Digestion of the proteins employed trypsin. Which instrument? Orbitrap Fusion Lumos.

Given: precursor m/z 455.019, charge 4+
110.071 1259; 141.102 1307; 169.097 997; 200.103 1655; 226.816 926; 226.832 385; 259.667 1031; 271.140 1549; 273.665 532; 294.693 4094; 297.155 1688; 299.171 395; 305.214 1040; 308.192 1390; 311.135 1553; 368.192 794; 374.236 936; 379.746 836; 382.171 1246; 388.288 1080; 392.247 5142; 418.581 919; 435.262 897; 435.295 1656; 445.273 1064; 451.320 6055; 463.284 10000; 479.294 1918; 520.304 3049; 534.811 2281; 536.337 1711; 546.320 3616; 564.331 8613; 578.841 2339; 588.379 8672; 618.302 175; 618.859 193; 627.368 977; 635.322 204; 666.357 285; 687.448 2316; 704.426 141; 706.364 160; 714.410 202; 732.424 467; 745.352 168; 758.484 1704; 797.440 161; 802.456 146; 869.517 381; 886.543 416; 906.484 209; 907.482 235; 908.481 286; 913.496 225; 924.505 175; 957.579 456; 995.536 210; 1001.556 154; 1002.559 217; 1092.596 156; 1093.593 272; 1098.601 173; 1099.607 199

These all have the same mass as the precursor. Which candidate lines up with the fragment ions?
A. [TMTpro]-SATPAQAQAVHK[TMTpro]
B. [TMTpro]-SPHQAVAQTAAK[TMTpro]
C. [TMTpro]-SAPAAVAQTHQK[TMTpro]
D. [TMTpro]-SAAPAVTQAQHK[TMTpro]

A; [TMTpro]-SATPAQAQAVHK[TMTpro].

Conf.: 99%
Peak annotations: H immonium 110.071; internal PA-CO 141.102; internal PA 169.097; internal AQ 200.103; internal AQA 271.140; y2++ 294.693; internal PAQ 297.155; internal QAV 299.171; tag ion 305.214; internal PAQA 368.192; y4++ 379.746; b1 392.247; y9+++ 418.581; y5-NH3++ 435.262; b2-H2O 445.273; y1 451.320; b2 463.284; y6++ 479.294; y7-NH3++ 534.811; a3 536.337; b3-H2O 546.320; b3 564.331; y8++ 578.841; y2 588.379; y9-NH3++ 618.859; y9++ 627.368; y3 687.448; a5 704.426; b5-H2O 714.410; b5 732.424; y4 758.484; y5-NH3 869.517; y5 886.543; y6 957.579